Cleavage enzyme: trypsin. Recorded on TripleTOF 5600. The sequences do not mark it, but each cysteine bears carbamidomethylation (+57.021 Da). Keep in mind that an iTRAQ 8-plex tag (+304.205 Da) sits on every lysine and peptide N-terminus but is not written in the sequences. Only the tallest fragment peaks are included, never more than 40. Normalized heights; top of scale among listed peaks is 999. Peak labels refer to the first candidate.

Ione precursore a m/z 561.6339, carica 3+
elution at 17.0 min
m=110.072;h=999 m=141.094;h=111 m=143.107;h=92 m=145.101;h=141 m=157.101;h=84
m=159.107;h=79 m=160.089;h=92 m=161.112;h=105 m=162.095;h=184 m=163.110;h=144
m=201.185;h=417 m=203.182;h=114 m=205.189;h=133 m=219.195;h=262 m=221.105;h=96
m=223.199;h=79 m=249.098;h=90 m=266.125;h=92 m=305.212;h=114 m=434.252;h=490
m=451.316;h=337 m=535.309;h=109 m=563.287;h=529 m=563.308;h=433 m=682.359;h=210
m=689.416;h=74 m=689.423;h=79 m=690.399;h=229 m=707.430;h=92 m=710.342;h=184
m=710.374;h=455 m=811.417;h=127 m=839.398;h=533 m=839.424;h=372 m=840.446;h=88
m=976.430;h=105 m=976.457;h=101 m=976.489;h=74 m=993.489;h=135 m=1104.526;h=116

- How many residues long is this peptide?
  Residues: 8.

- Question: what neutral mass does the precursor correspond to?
  1681.880 Da, obtained as 3 × (m/z − 1.00728).

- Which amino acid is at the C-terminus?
  Lysine, i.e. K.

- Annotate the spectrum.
  y1 +K 451.316 | y3 +QQ 707.430 | b1 +E 434.252 | b2 +E 563.308 | b3 +F 710.374 | b4 +E 839.398 | b5 +H 976.457 | b6 +Q 1104.526 | y3-H2O 689.423 | y3-NH3 690.399 | a2 535.309 | a3 682.359 | internal HQ 266.125 | immonium H 110.072 | tag ion 305.212

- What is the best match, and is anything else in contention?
  EEFEHQQK (prob. 99%)

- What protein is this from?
  Heat shock protein family A (Hsp70) member 8 (HSPA8, A0ABI7YYV4), residues 599 to 606.

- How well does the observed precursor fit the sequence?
  Expected m/z 561.6368; deviation -5.1 ppm.

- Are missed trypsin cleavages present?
  Missed cleavages: none.

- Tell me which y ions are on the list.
  y1 and y3.